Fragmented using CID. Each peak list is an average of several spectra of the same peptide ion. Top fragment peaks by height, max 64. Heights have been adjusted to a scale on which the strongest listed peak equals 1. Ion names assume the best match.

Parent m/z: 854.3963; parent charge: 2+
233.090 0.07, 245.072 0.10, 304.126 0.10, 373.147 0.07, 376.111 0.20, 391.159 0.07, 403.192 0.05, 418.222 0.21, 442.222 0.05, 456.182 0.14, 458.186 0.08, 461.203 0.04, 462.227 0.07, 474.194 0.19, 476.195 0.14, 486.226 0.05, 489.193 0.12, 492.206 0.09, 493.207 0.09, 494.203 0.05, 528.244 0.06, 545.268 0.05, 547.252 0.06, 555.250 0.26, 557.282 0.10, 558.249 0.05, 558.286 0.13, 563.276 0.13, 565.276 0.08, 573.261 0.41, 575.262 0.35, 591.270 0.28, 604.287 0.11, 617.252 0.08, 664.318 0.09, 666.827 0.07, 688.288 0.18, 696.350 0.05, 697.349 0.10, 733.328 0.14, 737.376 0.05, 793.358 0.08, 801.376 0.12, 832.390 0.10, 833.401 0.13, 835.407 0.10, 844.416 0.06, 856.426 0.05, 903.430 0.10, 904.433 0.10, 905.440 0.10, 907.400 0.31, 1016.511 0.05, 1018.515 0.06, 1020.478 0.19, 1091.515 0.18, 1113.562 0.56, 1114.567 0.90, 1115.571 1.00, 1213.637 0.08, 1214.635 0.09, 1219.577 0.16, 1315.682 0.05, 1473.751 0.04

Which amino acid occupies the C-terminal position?
R, that is, arginine.

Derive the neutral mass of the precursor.
Computed: 1706.778 Da. Method: (m/z − 1.00728) × 2.

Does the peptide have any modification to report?
No reportable modification.

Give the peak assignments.
462.227 (y4); 563.276 (y5 +T); 664.318 (y6 +T); 793.358 (y7 +E); 907.400 (y8 +N); 1020.478 (y9 +I); 1091.515 (y10 +A); 1219.577 (y11 +Q); 666.827 (y12^2 +I); 245.072 (b2 +DE); 376.111 (b3 +M); 489.193 (b4 +I); 617.252 (b5 +Q); 688.288 (b6 +A); 801.376 (b7 +I); 545.268 (y5-H2O); 461.203 (a4)

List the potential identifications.
DEMIQAINETTTGER
How sure: 0.99

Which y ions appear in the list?
y4, y5, y6, y7, y8, y9, y10, y11 and y12.

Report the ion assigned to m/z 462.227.
m/z 462.227 is labelled y4, which refers to the last 4 residues (TGER), charge 1+.

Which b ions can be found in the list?
b2, b3, b4, b5, b6 and b7.